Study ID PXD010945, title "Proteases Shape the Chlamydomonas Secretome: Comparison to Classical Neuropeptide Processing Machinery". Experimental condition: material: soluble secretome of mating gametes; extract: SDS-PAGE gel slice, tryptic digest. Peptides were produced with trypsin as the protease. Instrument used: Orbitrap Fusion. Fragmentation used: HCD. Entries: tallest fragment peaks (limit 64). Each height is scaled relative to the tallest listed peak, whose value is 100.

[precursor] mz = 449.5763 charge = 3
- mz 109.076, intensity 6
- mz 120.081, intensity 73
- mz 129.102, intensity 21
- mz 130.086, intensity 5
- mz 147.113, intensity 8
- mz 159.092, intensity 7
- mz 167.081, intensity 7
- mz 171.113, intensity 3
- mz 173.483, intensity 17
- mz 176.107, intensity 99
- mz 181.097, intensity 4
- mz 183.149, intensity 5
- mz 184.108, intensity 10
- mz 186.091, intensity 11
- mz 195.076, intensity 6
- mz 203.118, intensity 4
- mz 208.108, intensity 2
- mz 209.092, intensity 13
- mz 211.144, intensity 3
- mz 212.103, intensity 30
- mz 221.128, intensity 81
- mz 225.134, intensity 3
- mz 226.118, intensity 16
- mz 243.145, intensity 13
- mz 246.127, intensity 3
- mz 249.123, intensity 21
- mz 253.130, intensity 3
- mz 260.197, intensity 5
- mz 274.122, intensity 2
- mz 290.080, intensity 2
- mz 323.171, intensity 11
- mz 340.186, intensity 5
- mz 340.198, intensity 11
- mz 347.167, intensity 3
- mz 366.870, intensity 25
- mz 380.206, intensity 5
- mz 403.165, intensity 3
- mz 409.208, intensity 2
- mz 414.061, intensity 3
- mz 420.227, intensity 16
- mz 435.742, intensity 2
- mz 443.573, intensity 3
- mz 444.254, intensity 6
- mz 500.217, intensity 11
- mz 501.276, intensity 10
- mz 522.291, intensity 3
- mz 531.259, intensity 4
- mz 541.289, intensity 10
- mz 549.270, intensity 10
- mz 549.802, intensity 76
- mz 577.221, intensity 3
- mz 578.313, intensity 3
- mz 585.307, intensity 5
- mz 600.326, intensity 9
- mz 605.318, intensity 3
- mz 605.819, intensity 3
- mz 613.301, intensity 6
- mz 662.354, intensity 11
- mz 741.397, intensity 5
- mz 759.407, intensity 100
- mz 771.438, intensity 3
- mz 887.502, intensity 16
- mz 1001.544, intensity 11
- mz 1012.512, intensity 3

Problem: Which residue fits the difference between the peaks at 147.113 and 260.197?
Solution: The distance between the peaks is 113.084, which fits the residue mass of leucine or isoleucine (L/I), 113.084.

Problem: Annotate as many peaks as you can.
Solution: y1 +K = 147.113; y2 +L = 260.197; y3 +C[+57.0215] = 420.227; y4 +E = 549.270; y5 +L = 662.354; y6 +P = 759.407; y6 2+ = 380.206; y7 +K = 887.502; y7 2+ = 444.254; y8 +N = 1001.544; y8 2+ = 501.276; y9 2+ +P = 549.802; y9 3+ = 366.870; y10 2+ +T = 600.326; b2 +FT = 249.123; y1-H2O = 129.102; y1-NH3 = 130.086; y4-H2O = 531.259; y5-NH3 2+ = 323.171; y6-H2O = 741.397; y7-NH3 2+ = 435.742; y9-NH3 2+ = 541.289; a2 = 221.128; p-H2O 3+ = 443.573; PL-CO internal = 183.149; PN-CO internal = 184.108; PL internal = 211.144; PN internal = 212.103; NK internal = 243.145; C[+57.0215]L-CO internal = 246.127; C[+57.0215]L internal = 274.122; EC[+57.0215] internal = 290.080; PLE internal = 340.186; PNK internal = 340.198; LEC[+57.0215] internal = 403.165; PLEC[+57.0215] internal = 500.217; PLEC[+57.0215]L internal = 613.301; F immonium = 120.081

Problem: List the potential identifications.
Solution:
* FTPNKPLEC[+57.0215]LK 99%